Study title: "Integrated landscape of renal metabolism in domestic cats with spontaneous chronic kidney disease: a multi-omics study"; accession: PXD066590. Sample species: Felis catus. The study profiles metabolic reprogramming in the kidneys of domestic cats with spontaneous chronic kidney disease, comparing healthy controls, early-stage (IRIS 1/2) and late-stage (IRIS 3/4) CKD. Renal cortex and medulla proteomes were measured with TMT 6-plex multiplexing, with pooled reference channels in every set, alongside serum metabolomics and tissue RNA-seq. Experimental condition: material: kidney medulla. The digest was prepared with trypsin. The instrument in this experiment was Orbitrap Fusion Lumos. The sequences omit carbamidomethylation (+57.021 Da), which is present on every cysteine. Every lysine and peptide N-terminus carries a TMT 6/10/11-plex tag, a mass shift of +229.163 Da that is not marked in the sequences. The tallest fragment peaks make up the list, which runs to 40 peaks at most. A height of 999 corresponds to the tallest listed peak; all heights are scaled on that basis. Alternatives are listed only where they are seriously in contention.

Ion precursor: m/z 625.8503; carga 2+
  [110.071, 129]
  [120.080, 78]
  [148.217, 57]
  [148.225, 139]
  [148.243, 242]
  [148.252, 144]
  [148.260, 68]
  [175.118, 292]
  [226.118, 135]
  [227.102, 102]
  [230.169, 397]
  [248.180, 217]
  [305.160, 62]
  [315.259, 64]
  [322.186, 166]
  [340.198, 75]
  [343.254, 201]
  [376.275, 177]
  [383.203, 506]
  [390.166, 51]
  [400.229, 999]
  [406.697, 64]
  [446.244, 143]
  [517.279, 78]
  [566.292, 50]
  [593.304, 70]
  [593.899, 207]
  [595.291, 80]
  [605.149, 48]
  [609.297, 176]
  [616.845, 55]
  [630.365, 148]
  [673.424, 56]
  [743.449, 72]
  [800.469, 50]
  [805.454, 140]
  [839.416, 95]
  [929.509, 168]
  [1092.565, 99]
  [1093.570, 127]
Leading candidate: TDALIGEFR
Chance of being right: 0.99
Elemental formula: C53[13C]4H92N13[15N]O17; Theoretical neutral mass: 1249.6869 Da; Precursor mass error: -0.7 ppm; Intensity explained: 30%; Cleavages seen: 7 of 8; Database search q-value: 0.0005; Source protein: C2 domain-containing protein (DYSF, A0ABI7XT33); Location: 328-336; Organism: Felis catus; Observed mass: 1249.686 Da; Residues the ladder does not order: T1-D2
Fragment annotation: cleaved tag at 230.17, y1 at 175.12, b7 at 929.51, y2 at 322.19, b4 at 630.37, b2 at 446.24, y7 at 805.45, b3 at 517.28, imm. F at 120.08, b5 at 743.45, y2-NH3 at 305.16, precursor-H2O²⁺ at 616.85, b6 at 800.47